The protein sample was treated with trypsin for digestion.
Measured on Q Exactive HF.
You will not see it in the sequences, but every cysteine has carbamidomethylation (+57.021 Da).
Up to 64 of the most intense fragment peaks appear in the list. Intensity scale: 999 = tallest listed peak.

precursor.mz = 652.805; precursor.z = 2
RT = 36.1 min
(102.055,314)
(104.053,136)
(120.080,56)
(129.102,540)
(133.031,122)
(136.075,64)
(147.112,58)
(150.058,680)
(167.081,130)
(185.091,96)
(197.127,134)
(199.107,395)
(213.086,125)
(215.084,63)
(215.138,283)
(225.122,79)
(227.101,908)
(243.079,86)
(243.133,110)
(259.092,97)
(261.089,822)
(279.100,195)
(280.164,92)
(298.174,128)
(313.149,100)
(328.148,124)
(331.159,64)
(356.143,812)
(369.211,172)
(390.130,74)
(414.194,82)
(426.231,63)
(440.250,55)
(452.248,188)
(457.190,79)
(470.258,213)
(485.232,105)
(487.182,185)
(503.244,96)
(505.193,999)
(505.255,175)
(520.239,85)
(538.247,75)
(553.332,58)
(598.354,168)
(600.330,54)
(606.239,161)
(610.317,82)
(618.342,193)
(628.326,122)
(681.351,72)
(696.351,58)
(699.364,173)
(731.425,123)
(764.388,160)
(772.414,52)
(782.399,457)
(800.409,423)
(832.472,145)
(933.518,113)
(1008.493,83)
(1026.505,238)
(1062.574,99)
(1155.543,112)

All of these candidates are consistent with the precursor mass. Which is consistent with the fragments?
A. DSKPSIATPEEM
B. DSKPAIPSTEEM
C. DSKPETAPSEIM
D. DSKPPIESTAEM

A, namely DSKPSIATPEEM. Matched b and y ions by option: 10 for A, 5 for B, 3 for C and 5 for D.

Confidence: secure
Fragment matches:
| m/z | ion |
|---|---|
| 102.055 | E immonium |
| 104.053 | M immonium |
| 150.058 | y1 |
| 167.081 | int PS-H2O |
| 185.091 | int PS |
| 199.107 | int TP |
| 227.101 | int PE |
| 259.092 | int EE |
| 261.089 | y2-H2O |
| 279.100 | y2 |
| 280.164 | int PSI-H2O |
| 298.174 | int PSI |
| 313.149 | b3-H2O |
| 328.148 | int TPE |
| 331.159 | b3 |
| 356.143 | int PEE |
| 369.211 | int PSIA |
| 390.130 | y3-H2O |
| 457.190 | int TPEE |
| 470.258 | int PSIAT |
| 487.182 | y4-H2O |
| 505.193 | y4 |
| 600.330 | a6 |
| 606.239 | y5 |
| 610.317 | b6-H2O |
| 628.326 | b6 |
| 681.351 | b7-H2O |
| 699.364 | b7 |
| 772.414 | a8 |
| 782.399 | b8-H2O |
| 800.409 | b8 |
| 1008.493 | b10-H2O |
| 1026.505 | b10 |
| 1155.543 | b11 |